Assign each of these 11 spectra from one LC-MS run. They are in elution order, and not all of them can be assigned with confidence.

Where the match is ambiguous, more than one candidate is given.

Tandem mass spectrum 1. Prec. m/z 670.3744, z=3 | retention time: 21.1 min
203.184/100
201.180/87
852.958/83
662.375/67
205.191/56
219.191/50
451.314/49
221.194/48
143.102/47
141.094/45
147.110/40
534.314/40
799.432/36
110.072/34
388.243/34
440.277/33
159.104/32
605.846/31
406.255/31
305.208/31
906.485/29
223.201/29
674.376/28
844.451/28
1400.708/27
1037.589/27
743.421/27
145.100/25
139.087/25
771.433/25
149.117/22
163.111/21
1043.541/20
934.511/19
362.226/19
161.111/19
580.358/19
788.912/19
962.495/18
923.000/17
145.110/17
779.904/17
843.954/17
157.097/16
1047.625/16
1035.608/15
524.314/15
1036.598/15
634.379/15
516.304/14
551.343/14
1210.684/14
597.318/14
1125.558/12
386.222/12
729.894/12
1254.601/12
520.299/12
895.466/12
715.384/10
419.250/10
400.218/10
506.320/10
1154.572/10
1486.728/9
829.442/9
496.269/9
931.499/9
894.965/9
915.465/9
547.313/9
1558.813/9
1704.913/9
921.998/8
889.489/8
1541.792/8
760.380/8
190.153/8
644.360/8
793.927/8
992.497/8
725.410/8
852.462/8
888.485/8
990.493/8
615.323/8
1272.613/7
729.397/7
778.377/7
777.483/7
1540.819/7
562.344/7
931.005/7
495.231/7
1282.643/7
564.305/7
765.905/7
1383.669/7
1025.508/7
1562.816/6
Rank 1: unknown

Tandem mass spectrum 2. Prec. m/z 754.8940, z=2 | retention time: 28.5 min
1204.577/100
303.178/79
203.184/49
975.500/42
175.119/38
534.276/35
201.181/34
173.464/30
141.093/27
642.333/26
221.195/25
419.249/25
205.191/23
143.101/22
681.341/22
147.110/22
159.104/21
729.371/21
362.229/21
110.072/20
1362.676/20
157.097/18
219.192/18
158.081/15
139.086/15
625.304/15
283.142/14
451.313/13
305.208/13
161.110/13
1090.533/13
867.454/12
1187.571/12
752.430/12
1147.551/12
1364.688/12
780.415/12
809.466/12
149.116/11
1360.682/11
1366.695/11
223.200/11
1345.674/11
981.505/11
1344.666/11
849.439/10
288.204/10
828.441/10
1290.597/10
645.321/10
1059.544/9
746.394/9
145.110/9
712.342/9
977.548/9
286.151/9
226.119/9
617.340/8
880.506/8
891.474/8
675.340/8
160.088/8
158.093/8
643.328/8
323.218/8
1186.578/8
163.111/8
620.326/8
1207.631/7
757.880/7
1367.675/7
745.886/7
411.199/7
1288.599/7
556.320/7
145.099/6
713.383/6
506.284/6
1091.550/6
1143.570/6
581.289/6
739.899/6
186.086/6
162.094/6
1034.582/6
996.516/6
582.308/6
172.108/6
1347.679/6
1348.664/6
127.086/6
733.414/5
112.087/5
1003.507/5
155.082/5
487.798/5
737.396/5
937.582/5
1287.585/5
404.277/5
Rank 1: [+304.2054]-NSNLTGISDQR
Assignment confidence: 0.85
Assignments: {"112.087": "imm R-17", "158.093": "y1-17", "175.119": "y1", "286.151": "y2-17", "303.178": "y2", "305.208": "cleaved tag", "419.249": "b1", "506.284": "b2", "620.326": "b3", "675.340": "y6", "733.414": "b4", "745.886": "p-18^2", "746.394": "p-17^2", "891.474": "b6", "1003.507": "y9", "1090.533": "y10"}

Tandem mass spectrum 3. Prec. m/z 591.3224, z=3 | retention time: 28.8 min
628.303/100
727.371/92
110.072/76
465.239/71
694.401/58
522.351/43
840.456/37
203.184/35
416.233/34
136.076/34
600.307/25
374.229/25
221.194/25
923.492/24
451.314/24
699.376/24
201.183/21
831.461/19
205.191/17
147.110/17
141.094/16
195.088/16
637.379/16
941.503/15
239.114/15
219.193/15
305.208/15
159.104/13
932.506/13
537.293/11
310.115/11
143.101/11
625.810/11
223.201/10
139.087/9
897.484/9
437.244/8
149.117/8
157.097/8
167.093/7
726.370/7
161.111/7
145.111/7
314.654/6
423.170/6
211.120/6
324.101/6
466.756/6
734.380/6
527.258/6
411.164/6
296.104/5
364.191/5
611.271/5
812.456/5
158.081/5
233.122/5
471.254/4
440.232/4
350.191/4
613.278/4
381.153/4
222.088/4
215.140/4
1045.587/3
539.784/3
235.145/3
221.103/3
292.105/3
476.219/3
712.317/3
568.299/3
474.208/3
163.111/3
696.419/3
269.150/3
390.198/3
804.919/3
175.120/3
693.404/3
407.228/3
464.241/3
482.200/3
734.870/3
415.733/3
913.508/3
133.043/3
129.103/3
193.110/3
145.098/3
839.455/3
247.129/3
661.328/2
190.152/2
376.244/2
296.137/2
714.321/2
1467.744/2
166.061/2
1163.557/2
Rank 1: unknown

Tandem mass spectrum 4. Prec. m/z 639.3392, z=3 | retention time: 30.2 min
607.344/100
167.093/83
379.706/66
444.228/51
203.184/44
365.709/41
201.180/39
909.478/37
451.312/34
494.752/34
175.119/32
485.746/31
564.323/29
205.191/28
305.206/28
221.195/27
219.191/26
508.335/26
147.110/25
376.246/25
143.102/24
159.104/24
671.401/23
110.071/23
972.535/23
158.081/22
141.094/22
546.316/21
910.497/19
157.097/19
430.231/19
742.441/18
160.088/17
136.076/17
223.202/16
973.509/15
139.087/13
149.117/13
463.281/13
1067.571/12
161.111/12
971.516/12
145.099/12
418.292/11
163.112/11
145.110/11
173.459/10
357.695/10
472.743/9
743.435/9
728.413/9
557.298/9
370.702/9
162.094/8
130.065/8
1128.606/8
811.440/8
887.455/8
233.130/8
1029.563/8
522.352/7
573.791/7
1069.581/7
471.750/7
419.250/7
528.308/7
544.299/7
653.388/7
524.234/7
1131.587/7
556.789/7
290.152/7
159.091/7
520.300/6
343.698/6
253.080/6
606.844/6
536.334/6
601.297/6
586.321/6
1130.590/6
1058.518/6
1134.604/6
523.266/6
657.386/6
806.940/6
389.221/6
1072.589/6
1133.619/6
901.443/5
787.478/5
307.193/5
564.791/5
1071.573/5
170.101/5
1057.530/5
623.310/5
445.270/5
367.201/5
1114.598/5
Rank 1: unknown

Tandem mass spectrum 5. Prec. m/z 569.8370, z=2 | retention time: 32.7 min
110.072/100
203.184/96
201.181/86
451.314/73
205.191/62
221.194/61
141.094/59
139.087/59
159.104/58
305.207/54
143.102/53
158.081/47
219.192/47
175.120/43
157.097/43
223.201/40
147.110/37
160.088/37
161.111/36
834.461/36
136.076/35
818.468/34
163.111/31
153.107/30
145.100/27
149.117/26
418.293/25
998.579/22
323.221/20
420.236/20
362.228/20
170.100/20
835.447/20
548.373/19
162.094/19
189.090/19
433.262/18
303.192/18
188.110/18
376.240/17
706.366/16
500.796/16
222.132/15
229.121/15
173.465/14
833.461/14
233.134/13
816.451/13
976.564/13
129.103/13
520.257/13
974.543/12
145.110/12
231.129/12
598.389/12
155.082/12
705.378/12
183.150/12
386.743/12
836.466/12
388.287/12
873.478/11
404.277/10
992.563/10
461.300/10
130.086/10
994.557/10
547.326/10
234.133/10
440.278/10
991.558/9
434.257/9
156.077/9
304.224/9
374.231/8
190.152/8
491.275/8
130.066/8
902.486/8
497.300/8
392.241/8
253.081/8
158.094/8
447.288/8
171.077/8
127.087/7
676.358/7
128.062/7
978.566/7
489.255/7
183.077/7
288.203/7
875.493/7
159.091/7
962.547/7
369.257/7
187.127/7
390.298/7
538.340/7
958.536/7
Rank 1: none found

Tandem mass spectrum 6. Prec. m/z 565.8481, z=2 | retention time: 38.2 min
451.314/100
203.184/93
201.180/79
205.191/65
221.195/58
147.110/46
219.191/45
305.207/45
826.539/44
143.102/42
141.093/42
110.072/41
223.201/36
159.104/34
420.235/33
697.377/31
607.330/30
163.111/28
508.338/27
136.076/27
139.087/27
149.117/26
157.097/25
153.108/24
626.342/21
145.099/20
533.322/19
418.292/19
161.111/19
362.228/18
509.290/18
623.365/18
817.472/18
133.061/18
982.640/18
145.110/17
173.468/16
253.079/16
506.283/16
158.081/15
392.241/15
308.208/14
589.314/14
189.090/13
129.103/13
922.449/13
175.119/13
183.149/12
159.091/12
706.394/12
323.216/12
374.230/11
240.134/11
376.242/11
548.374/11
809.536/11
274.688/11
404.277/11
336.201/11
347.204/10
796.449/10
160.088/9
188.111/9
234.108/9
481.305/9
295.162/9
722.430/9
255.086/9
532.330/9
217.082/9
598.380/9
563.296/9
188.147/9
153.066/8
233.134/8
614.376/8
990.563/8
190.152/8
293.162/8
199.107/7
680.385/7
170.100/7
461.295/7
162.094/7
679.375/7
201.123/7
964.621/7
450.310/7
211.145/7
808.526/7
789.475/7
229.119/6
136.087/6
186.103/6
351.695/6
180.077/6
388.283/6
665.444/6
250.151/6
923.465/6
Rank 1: no peptide assigned

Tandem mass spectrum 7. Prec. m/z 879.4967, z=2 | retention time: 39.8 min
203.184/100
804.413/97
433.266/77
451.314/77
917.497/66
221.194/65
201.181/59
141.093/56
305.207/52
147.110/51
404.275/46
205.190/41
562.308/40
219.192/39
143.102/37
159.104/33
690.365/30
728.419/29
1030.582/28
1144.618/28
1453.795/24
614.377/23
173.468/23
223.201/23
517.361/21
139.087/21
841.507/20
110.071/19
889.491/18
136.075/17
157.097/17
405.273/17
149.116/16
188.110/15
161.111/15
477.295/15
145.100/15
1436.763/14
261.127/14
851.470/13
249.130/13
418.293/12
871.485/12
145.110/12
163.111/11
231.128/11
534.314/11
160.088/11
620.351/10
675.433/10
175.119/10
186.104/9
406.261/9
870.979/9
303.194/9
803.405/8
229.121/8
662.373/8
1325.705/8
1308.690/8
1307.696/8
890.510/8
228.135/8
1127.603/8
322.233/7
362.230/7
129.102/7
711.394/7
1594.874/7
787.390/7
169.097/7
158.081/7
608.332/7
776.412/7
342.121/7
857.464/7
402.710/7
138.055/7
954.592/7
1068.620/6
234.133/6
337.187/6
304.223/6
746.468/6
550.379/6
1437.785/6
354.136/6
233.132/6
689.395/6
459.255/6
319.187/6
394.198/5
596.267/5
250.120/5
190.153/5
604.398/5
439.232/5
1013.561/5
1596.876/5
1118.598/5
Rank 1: no reliable match

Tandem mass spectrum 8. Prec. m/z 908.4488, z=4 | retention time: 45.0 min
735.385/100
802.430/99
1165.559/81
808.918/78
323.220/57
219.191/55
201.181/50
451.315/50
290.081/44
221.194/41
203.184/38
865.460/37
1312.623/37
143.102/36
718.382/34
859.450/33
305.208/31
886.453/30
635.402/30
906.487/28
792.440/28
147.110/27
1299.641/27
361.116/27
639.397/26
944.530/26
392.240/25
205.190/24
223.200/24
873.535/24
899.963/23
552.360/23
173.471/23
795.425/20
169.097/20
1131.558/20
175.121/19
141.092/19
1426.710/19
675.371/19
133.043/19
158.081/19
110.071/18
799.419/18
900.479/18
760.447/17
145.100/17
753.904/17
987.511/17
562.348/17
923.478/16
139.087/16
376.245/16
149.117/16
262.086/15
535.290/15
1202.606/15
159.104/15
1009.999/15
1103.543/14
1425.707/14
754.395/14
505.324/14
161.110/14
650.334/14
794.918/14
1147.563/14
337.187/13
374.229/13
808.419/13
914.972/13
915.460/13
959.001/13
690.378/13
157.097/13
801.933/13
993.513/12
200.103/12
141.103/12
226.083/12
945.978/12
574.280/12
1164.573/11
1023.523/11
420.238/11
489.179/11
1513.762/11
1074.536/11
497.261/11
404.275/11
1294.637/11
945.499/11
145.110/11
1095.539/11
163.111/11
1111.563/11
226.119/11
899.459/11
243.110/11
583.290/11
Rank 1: no peptide assigned

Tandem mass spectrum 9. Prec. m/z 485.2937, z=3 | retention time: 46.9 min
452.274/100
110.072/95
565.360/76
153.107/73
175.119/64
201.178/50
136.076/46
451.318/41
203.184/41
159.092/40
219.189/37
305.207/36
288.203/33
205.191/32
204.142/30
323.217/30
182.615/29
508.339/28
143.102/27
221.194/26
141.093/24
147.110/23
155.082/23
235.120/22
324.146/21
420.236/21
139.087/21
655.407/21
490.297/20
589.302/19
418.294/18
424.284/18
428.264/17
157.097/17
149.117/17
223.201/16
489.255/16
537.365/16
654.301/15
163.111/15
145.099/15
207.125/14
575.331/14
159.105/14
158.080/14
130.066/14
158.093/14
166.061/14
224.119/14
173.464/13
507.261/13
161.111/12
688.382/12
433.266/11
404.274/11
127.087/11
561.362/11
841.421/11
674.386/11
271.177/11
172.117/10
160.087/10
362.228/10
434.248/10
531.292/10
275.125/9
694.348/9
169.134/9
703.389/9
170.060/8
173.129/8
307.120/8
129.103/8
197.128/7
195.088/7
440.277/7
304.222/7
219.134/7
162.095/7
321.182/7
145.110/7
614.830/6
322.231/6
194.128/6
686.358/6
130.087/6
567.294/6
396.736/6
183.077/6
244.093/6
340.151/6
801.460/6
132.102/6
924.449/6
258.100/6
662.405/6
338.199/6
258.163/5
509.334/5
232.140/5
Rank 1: no reliable match

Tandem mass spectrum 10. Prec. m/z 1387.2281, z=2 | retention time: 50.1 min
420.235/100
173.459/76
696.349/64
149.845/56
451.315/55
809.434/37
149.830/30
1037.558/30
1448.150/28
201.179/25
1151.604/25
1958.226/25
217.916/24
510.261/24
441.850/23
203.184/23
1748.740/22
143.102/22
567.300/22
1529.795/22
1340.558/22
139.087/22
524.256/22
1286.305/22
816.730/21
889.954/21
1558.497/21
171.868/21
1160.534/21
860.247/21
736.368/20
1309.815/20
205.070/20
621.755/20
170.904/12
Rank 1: not identified

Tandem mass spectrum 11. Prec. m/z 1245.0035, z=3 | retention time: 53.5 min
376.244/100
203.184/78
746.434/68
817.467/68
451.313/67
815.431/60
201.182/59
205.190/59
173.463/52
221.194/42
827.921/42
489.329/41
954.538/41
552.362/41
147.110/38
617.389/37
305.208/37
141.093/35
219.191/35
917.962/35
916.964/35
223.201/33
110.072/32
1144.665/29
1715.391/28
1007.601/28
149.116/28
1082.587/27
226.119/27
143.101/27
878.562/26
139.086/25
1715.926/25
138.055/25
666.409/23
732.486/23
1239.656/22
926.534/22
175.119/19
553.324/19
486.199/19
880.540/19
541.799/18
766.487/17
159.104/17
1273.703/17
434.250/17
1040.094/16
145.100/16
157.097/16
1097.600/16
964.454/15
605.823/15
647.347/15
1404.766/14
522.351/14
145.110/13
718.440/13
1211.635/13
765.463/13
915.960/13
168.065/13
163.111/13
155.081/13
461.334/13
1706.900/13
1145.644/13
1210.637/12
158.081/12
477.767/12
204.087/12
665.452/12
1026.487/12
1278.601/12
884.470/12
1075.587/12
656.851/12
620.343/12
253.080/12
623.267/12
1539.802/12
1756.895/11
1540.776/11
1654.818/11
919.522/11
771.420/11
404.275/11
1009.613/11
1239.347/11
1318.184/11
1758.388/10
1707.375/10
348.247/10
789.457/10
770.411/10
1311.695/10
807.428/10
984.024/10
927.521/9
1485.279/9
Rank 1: unknown

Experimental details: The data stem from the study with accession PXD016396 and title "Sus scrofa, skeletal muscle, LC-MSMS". The analysed material came from Sus scrofa domesticus. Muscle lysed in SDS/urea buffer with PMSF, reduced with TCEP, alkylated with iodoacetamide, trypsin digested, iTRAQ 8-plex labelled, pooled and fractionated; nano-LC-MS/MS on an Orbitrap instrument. The peptides result from digestion with trypsin. Acquisition details: instrument Orbitrap Fusion, fragmentation HCD.